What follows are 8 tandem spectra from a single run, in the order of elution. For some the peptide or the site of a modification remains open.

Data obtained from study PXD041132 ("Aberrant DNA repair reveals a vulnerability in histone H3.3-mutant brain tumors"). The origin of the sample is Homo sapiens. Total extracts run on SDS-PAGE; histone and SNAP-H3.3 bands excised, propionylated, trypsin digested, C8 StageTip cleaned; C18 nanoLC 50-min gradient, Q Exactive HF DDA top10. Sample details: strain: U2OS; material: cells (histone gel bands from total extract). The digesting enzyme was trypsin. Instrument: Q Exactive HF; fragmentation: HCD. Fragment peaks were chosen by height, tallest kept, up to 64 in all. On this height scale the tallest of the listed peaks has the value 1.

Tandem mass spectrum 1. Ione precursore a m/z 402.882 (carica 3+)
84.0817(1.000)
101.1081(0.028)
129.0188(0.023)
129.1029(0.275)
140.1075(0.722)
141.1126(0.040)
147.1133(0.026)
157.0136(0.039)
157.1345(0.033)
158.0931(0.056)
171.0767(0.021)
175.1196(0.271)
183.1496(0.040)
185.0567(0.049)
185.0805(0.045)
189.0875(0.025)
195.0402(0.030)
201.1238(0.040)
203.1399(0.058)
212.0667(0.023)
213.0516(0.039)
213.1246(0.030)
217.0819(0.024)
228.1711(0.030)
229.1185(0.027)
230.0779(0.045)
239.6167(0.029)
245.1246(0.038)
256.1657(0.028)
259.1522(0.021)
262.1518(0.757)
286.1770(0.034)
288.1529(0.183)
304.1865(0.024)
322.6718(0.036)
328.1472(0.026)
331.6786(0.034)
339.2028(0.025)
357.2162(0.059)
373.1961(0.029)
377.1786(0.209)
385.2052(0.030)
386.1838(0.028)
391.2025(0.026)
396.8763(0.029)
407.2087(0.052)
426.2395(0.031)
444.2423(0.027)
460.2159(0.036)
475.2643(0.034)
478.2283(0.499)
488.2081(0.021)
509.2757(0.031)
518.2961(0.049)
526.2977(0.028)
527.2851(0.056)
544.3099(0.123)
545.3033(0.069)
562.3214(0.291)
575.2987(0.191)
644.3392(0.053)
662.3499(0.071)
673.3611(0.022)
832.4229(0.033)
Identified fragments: 175.1196 -> y1; 262.1518 -> y2; 377.1786 -> y3; 478.2283 -> y4; 239.6167 -> y4 2+; 662.3499 -> y5; 331.6786 -> y5 2+; 228.1711 -> b2; 357.2162 -> b3; 444.2423 -> b4; 158.0931 -> y1-NH3; 245.1246 -> y2-NH3; 460.2159 -> y4-H2O; 644.3392 -> y5-H2O; 322.6718 -> y5-H2O 2+; 373.1961 -> y6-H2O 2+; 832.4229 -> y7-H2O; 339.2028 -> b3-H2O; 426.2395 -> b4-H2O; 527.2851 -> b5-H2O; 101.1081 -> a1; 396.8763 -> p-H2O 3+; 84.0817 -> imm. K-NH3
Best match: KVESTK[+56.0262]TDSR [90%]
Calculated mass: 1205.6252 Da
Explained intensity: 54%
Taxon: Homo sapiens
Precursor neutral mass: 1205.624 Da

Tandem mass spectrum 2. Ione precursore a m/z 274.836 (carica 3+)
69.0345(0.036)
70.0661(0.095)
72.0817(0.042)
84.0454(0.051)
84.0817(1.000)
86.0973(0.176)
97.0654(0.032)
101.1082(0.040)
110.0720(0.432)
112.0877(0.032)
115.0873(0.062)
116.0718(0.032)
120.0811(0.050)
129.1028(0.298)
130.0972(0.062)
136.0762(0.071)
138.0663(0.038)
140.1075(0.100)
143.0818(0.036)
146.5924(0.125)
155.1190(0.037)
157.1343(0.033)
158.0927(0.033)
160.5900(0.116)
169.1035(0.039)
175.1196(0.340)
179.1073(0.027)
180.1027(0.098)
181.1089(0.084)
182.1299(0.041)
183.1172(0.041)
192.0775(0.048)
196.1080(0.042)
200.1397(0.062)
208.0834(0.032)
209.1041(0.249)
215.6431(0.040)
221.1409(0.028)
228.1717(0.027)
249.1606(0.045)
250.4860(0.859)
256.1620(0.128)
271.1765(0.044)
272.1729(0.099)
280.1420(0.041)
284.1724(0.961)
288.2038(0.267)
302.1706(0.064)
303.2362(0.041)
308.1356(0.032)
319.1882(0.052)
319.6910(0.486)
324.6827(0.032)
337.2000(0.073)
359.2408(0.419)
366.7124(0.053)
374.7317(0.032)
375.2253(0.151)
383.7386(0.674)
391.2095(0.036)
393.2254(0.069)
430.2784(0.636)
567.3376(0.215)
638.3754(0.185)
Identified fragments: 175.1196 -> y1; 288.2038 -> y2; 359.2408 -> y3; 430.2784 -> y4; 215.6431 -> y4 2+; 567.3376 -> y5; 284.1724 -> y5 2+; 638.3754 -> y6; 319.6910 -> y6 2+; 393.2254 -> b3; 158.0927 -> y1-NH3; 271.1765 -> y2-NH3; 157.1343 -> a1; 228.1717 -> a2; 115.0873 -> int(AA-CO); 143.0818 -> int(AA); 181.1089 -> int(AH-CO); 209.1041 -> int(AH); 280.1420 -> int(AHA); 86.0973 -> imm. L/I; 110.0720 -> imm. H; 112.0877 -> imm. R-NH3
Best match: K[+56.0262]AHAAIR [85%] / [+56.0262]-KAHAAIR [5%]
Calculated mass: 821.4872 Da
Explained intensity: 49%
Taxon: Homo sapiens
Precursor neutral mass: 821.486 Da

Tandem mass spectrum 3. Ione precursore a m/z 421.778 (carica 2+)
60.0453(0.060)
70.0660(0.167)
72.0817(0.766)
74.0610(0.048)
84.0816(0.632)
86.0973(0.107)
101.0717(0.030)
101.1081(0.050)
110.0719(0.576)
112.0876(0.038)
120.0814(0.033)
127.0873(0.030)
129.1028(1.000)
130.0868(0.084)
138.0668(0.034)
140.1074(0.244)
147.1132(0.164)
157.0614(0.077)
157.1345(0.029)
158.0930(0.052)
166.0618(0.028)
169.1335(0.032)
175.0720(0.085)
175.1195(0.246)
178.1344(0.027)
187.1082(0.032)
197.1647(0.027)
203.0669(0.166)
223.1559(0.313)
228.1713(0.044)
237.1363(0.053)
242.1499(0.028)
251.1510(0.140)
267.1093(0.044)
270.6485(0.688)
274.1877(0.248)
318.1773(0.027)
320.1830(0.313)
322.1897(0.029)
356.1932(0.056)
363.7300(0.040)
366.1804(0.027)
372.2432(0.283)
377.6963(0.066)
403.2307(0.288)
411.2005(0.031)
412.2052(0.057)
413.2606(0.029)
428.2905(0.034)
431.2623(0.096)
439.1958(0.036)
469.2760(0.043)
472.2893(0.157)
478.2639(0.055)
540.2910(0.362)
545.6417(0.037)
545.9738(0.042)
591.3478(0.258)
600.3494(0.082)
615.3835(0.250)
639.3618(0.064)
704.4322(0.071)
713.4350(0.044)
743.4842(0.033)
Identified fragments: 147.1132 -> y1; 431.2623 -> y4; 615.3835 -> y5; 743.4842 -> y6; 372.2432 -> y6 2+; 228.1713 -> b2; 129.1028 -> y1-H2O; 130.0868 -> y1-NH3; 363.7300 -> y6-NH3 2+; 413.2606 -> p-NH3 2+; 356.1932 -> int(K[+56.0262]GN); 469.2760 -> int(K[+56.0262]GNL); 72.0817 -> imm. V; 84.0816 -> imm. K-NH3; 86.0973 -> imm. L/I; 101.1081 -> imm. K
Best match: VKK[+56.0262]GNLK [55%] / anything else [45%]
Precursor neutral mass: 841.541 Da

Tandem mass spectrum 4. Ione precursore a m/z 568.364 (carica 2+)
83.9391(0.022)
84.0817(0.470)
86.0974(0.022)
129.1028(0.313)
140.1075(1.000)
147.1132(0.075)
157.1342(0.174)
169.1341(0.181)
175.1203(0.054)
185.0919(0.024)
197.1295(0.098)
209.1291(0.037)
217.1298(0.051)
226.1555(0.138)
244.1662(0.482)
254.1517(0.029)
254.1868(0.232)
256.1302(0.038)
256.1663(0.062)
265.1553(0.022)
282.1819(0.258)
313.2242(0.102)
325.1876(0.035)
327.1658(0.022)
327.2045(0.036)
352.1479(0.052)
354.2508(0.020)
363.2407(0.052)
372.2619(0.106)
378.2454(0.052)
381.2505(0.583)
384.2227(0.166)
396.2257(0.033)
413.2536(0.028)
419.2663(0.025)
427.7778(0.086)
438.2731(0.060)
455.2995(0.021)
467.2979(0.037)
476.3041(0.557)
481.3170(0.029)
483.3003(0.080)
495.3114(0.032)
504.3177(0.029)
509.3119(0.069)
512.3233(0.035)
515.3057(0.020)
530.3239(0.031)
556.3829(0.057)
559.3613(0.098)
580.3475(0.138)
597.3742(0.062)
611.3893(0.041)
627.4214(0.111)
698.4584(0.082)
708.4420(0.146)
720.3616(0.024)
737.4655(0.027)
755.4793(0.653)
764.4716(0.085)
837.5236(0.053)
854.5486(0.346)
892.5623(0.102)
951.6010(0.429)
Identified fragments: 147.1132 -> y1; 244.1662 -> y2; 372.2619 -> y3; 556.3829 -> y4; 627.4214 -> y5; 698.4584 -> y6; 755.4793 -> y7; 378.2454 -> y7 2+; 854.5486 -> y8; 427.7778 -> y8 2+; 951.6010 -> y9; 476.3041 -> y9 2+; 282.1819 -> b2; 381.2505 -> b3; 438.2731 -> b4; 509.3119 -> b5; 580.3475 -> b6; 764.4716 -> b7; 892.5623 -> b8; 495.3114 -> b9 2+; 129.1028 -> y1-H2O; 226.1555 -> y2-H2O; 354.2508 -> y3-H2O; 837.5236 -> y8-NH3; 419.2663 -> y8-NH3 2+; 265.1553 -> b2-NH3; 363.2407 -> b3-H2O; 157.1342 -> a1; 254.1868 -> a2; 481.3170 -> a5; 559.3613 -> p-H2O 2+; 169.1341 -> int(PV-CO); 197.1295 -> int(PV); 254.1517 -> int(PVG); 256.1663 -> int(AK[+56.0262]); 313.2242 -> int(K[+56.0262]K); 325.1876 -> int(PVGA); 327.2045 -> int(AAK[+56.0262]); 384.2227 -> int(GAAK[+56.0262]); 396.2257 -> int(PVGAA); 455.2995 -> int(AAK[+56.0262]K); 84.0817 -> imm. K-NH3
Best match: K[+56.0262]PVGAAK[+56.0262]KPK [65%] / [+56.0262]-KPVGAAK[+56.0262]KPK [25%]
Taxon: Homo sapiens
Precursor neutral mass: 1134.713 Da

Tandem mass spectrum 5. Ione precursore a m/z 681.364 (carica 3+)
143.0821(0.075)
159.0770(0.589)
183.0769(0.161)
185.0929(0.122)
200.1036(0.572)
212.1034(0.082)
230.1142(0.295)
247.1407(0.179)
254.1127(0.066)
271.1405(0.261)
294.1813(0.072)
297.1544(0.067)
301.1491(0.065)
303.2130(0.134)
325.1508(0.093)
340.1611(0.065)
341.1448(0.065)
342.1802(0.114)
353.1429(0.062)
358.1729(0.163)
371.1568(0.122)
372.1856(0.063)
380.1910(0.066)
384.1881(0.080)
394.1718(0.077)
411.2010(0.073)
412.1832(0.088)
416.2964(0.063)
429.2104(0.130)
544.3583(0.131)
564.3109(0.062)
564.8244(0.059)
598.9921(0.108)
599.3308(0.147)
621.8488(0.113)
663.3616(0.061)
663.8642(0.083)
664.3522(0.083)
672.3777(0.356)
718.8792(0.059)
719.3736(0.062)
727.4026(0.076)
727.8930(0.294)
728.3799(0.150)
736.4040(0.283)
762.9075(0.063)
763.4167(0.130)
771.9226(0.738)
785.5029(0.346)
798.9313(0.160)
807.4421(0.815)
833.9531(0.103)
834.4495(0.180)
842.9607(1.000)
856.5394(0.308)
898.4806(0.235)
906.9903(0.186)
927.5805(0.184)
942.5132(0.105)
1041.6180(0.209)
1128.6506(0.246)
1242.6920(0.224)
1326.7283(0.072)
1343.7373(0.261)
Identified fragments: 303.2130 -> y2; 416.2964 -> y3; 544.3583 -> y4; 785.5029 -> y6; 856.5394 -> y7; 927.5805 -> y8; 1041.6180 -> y9; 1128.6506 -> y10; 564.8244 -> y10 2+; 1242.6920 -> y11; 621.8488 -> y11 2+; 1343.7373 -> y12; 672.3777 -> y12 2+; 736.4040 -> y13 2+; 771.9226 -> y14 2+; 807.4421 -> y15 2+; 842.9607 -> y16 2+; 906.9903 -> y17 2+; 942.5132 -> y18 2+; 159.0770 -> b2; 230.1142 -> b3; 358.1729 -> b4; 429.2104 -> b5; 663.8642 -> y12-NH3 2+; 727.4026 -> y13-H2O 2+; 727.8930 -> y13-NH3 2+; 763.4167 -> y14-NH3 2+; 798.9313 -> y15-NH3 2+; 833.9531 -> y16-H2O 2+; 834.4495 -> y16-NH3 2+; 898.4806 -> y17-NH3 2+; 212.1034 -> b3-H2O; 340.1611 -> b4-H2O; 341.1448 -> b4-NH3; 411.2010 -> b5-H2O; 412.1832 -> b5-NH3; 143.0821 -> int(AA); 200.1036 -> int(AQ); 271.1405 -> int(AAQ); 301.1491 -> int(AQT); 342.1802 -> int(AAQA); 372.1856 -> int(AAQT)
Best match: SAAQAAAQTNSNAAGK[+56.0262]QLRK [90%]
Calculated mass: 2041.0665 Da
Explained intensity: 83%
Taxon: Homo sapiens
Precursor neutral mass: 2041.070 Da

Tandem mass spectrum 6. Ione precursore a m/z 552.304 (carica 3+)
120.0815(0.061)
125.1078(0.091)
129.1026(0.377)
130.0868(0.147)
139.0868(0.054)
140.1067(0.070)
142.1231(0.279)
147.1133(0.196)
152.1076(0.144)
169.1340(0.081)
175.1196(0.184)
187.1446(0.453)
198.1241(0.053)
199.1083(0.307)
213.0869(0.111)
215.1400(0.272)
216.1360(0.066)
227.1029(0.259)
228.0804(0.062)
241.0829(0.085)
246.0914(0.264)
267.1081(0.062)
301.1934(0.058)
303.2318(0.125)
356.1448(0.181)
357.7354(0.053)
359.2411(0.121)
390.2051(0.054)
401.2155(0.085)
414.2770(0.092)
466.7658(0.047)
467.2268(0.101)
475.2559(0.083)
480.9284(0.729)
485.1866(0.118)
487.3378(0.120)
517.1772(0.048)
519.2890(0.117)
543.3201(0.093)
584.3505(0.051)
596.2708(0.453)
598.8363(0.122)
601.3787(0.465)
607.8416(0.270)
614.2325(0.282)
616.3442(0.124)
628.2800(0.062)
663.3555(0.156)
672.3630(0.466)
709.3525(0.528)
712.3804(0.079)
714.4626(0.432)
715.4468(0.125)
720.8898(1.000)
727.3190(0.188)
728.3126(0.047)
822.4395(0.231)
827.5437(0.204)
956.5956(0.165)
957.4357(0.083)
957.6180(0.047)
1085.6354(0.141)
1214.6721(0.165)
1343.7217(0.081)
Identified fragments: 175.1196 -> y1; 359.2411 -> y2; 487.3378 -> y3; 601.3787 -> y4; 301.1934 -> y4 2+; 714.4626 -> y5; 357.7354 -> y5 2+; 827.5437 -> y6; 414.2770 -> y6 2+; 956.5956 -> y7; 1085.6354 -> y8; 543.3201 -> y8 2+; 1214.6721 -> y9; 607.8416 -> y9 2+; 1343.7217 -> y10; 672.3630 -> y10 2+; 720.8898 -> y11 2+; 480.9284 -> y11 3+; 215.1400 -> b2; 584.3505 -> y4-NH3; 598.8363 -> y9-H2O 2+; 663.3555 -> y10-H2O 2+; 712.3804 -> y11-NH3 2+; 187.1446 -> a2; 199.1083 -> int(TP); 227.1029 -> int(PE); 356.1448 -> int(PEE); 485.1866 -> int(PEEE); 517.1772 -> int(EEEE); 614.2325 -> int(PEEEE); 727.3190 -> int(PEEEEI)
Best match: LTPEEEEILNKK[+56.0262]R [85%] / anything else [15%]
Calculated mass: 1653.8938 Da
Explained intensity: 62%
Taxon: Homo sapiens
Precursor neutral mass: 1653.890 Da

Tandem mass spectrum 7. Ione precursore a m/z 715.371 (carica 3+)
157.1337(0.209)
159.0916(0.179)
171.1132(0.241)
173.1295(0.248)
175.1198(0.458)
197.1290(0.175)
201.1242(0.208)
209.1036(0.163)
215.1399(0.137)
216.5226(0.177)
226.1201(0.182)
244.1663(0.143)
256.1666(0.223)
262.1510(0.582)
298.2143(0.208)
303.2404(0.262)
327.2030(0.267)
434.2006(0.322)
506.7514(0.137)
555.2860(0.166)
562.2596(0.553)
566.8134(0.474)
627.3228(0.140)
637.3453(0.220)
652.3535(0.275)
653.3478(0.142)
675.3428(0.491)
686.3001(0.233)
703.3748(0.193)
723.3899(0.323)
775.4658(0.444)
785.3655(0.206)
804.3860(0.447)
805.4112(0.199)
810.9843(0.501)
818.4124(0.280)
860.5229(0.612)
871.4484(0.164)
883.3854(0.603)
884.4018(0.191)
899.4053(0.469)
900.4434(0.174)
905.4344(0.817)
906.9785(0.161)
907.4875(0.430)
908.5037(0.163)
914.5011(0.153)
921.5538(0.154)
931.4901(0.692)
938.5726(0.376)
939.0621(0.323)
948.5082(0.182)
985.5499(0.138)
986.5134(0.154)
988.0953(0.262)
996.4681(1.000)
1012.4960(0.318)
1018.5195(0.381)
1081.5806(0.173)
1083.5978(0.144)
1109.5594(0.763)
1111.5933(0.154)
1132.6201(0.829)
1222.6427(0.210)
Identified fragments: 652.3535 -> y6; 723.3899 -> y7; 1132.6201 -> y10; 566.8134 -> y10 2+; 209.1036 -> b2; 686.3001 -> b7; 785.3655 -> b8; 899.4053 -> b9; 1012.4960 -> b10; 506.7514 -> b10 2+; 1109.5594 -> b11; 555.2860 -> b11 2+; 1018.5195 -> y9-NH3; 256.1666 -> int(VGV); 327.2030 -> int(VNL)
Best match: AHSSM[+15.9949]VGVNLPQK[+56.0262]AGGFLMK [35%] / anything else [65%]
Precursor neutral mass: 2143.091 Da

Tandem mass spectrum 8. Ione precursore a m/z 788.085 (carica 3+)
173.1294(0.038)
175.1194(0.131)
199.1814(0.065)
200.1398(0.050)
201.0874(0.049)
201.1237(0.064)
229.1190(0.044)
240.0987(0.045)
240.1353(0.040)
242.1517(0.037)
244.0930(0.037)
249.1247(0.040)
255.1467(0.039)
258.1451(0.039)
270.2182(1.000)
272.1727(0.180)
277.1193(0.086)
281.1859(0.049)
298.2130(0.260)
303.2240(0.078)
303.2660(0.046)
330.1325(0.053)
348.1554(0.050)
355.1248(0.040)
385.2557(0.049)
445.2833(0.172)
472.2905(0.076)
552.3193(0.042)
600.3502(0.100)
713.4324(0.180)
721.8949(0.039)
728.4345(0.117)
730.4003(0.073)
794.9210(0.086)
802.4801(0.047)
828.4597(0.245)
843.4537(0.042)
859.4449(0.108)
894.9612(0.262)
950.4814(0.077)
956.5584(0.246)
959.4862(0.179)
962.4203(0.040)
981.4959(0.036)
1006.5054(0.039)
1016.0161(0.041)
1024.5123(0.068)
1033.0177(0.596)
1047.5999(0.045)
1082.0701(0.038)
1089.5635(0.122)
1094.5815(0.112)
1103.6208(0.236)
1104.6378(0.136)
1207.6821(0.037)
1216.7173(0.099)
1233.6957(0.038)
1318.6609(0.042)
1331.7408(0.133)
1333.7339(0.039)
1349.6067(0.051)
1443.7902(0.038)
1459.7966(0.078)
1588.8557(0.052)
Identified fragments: 175.1194 -> y1; 272.1727 -> y2; 385.2557 -> y3; 472.2905 -> y4; 600.3502 -> y5; 713.4324 -> y6; 828.4597 -> y7; 956.5584 -> y8; 1103.6208 -> y9; 552.3193 -> y9 2+; 1216.7173 -> y10; 1331.7408 -> y11; 1459.7966 -> y12; 730.4003 -> y12 2+; 1588.8557 -> y13; 794.9210 -> y13 2+; 859.4449 -> y14 2+; 894.9612 -> y15 2+; 959.4862 -> y16 2+; 1033.0177 -> y17 2+; 1089.5635 -> y18 2+; 298.2130 -> b2; 445.2833 -> b3; 1094.5815 -> b18 2+; 255.1467 -> y2-NH3; 721.8949 -> y12-NH3 2+; 950.4814 -> y16-H2O 2+; 1024.5123 -> y17-NH3 2+; 281.1859 -> b2-NH3; 270.2182 -> a2; 173.1294 -> int(SL-CO); 201.0874 -> int(EA); 201.1237 -> int(SL); 229.1190 -> int(DL); 242.1517 -> int(IQ); 244.0930 -> int(QD); 249.1247 -> int(FE-CO); 277.1193 -> int(FE); 330.1325 -> int(EAE); 348.1554 -> int(FEA)
Best match: K[+56.0262]LFEAEEQDLFKDIQSLPR [85%] / [+56.0262]-KLFEAEEQDLFKDIQSLPR [5%]
Calculated mass: 2361.2216 Da
Explained intensity: 82%
Taxon: Homo sapiens
Precursor neutral mass: 2361.233 Da